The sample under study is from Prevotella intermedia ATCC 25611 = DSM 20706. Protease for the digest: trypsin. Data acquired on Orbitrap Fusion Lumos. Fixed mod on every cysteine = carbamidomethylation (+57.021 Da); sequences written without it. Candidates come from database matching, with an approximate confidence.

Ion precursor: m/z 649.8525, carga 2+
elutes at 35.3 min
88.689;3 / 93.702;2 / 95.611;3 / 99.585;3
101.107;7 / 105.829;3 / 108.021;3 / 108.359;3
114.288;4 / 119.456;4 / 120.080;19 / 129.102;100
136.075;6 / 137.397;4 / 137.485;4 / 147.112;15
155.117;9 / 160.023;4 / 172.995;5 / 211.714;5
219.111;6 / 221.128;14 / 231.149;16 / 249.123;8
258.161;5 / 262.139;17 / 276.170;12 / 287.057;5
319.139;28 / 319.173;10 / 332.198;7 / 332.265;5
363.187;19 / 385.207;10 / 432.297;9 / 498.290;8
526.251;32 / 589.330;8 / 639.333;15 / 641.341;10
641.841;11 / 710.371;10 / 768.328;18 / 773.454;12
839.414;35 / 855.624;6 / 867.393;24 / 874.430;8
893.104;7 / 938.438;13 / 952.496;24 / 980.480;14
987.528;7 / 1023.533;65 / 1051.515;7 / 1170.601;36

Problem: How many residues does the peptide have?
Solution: 11 residues.

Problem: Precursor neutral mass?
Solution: Neutral mass: 1297.690 Da; formula: (m/z − 1.00728) × 2.

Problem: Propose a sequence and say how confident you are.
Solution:
#1 KFAIEAIYTDK, firm, 99%

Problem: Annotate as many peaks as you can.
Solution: 101.107 (a1), 120.080 (imm. F), 129.102 (y1-H2O), 136.075 (imm. Y), 147.112 (y1), 219.111 (internal FA), 258.161 (b2-H2O), 262.139 (y2), 276.170 (b2), 332.198 (internal FAI), 363.187 (y3), 385.207 (internal AIEA), 526.251 (y4), 589.330 (b5), 639.333 (y5), 641.341 (precursor-NH3++), 641.841 (precursor-NH3++ iso1), 710.371 (y6), 773.454 (b7), 839.414 (y7), 952.496 (y8), 1023.533 (y9), 1170.601 (y10)
Further peaks fit a co-eluting peptide: NGFIVYNGDGSR, charge 2, m/z 649.81; its peaks: 319.139 (b3), 319.173 (y3), 768.328 (y7), 867.393 (y8), 980.480 (y9)